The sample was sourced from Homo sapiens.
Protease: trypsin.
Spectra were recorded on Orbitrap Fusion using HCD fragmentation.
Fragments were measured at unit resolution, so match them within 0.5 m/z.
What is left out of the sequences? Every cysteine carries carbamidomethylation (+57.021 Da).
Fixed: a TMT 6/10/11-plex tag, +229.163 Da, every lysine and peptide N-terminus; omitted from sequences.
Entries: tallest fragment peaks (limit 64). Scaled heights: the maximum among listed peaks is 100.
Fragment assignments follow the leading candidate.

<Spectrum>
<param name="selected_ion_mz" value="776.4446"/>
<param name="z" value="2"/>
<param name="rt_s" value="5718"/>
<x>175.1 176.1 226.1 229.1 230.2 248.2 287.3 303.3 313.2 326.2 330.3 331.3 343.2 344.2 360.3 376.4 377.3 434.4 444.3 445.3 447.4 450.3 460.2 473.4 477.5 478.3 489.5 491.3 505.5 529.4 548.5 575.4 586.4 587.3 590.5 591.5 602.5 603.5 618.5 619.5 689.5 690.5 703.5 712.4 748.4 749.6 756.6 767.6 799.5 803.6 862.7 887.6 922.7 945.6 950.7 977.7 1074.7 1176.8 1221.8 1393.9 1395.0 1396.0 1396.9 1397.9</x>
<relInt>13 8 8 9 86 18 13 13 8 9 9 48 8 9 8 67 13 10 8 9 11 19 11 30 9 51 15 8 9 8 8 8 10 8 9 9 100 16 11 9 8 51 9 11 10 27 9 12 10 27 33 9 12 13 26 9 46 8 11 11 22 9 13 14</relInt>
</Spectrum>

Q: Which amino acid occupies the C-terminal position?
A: Lysine, written K.

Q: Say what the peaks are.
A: y1+ at 376.4 | y2+ at 505.5 | y3+ at 602.5 | y4+ at 749.6 | y5+ at 862.7 | y6+ at 977.7 | y6++ at 489.5 | y7+ at 1074.7 | y8+ at 1221.8 | b1+ at 331.3 | b2+ at 478.3 | b3+ at 575.4 | b4+ at 690.5 | b5+ at 803.6 | b6+ at 950.7 | b8+ at 1176.8 | a1+ at 303.3 | a2+ at 450.3 | a6+ at 922.7 | parent-H2O++ at 767.6 | y1+ 13C at 377.3 | y3+ 13C at 603.5

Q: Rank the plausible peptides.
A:
1) TFPDLFPEK 0.99